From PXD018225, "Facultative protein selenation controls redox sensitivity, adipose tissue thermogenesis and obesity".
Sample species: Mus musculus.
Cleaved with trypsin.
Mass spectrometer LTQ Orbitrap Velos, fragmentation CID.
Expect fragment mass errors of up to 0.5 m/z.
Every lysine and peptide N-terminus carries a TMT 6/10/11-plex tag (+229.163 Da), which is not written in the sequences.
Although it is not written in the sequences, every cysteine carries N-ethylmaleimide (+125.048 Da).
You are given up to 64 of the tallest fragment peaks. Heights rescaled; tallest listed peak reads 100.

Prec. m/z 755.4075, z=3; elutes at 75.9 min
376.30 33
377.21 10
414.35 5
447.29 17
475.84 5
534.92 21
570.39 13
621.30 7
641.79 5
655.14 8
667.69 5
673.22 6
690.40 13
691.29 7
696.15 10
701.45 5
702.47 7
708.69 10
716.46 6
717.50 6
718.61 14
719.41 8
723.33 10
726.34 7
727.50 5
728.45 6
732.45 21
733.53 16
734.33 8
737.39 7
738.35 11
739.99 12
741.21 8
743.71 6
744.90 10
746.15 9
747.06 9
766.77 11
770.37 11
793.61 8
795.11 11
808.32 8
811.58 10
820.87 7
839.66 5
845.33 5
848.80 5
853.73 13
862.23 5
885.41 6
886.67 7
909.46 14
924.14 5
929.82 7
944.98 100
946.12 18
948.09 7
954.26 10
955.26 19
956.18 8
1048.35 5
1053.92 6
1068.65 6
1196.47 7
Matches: {"GALVTVGQLS[+27.9949]CYDQAK": "90%"}
Mods: formylation on S10; Calculated monoisotopic mass: 2263.1924 Da; Precursor mass error: +3.6 ppm; Matched intensity: 38%; Bonds covered: 7 of 15; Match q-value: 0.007; Source protein: Mitochondrial dicarboxylate carrier (Slc25a10, Q9QZD8); Position in protein: 170-185; Observed mass: 2263.201 Da; Order not fixed by the main ion series: G1-A2, L3-V4, T5-V6, G7-L9, S10-Y12, D13-Q14
Matched peaks:
| m/z | ion |
|---|---|
| 376.30 | y1 +K |
| 447.29 | y2 +A |
| 690.40 | y4 +DQ |
| 1196.47 | y7 +S[+27.9949]CY |
| 954.26 | y14^2+ |
| 570.39 | b4 |
| 770.37 | b6 +TV |
| 1068.65 | b9 +GQL |
| 534.92 | b9^2+ |
| 909.46 | b14^2+ |
| 944.98 | b15^2+ +A |
| 377.21 | y1 M+1 |
| 691.29 | y4 M+1 |